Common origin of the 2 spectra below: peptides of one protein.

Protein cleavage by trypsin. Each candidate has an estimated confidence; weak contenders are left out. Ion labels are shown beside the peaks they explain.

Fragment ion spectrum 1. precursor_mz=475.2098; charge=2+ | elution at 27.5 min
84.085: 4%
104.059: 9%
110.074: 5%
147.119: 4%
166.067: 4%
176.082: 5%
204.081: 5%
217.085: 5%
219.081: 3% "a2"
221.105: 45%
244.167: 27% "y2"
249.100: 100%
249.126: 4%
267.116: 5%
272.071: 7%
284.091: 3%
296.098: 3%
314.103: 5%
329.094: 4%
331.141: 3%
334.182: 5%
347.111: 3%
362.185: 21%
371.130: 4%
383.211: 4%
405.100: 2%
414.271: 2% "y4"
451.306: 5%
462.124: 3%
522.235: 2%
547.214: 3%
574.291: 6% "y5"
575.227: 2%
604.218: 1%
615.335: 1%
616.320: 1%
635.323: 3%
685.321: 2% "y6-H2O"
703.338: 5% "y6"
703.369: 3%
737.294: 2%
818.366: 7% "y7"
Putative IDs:
  MDEC[+57.0215]GLPK (confidence 99%)

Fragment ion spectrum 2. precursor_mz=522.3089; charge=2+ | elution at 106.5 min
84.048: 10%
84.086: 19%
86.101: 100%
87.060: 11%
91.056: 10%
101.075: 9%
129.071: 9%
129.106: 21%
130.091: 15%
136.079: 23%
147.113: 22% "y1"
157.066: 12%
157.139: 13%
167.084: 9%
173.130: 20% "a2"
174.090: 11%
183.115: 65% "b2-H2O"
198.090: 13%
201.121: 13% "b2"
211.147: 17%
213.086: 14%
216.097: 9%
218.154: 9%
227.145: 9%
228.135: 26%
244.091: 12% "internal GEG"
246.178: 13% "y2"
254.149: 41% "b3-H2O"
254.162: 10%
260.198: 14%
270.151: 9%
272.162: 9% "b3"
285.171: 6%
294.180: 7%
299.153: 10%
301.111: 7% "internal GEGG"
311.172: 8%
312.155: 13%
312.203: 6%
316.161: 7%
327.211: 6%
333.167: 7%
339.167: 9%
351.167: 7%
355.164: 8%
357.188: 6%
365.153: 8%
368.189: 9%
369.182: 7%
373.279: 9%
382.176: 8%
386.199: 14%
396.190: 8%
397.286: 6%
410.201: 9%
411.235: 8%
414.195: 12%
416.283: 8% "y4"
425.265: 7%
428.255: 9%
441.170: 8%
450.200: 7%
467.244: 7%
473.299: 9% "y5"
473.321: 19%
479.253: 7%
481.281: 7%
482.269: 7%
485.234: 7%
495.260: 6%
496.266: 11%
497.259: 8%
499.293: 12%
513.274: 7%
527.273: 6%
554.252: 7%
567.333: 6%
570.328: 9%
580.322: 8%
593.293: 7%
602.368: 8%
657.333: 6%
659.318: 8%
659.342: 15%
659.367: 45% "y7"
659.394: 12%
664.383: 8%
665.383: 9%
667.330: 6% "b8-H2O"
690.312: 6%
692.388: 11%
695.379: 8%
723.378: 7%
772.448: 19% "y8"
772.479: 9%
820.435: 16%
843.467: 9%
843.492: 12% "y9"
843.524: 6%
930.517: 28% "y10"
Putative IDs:
  LSALGEGGLVK (confidence 99%)

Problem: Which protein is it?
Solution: Bifunctional DNA-directed RNA polymerase subunit beta-beta' (rpoBC, O25806, Helicobacter pylori).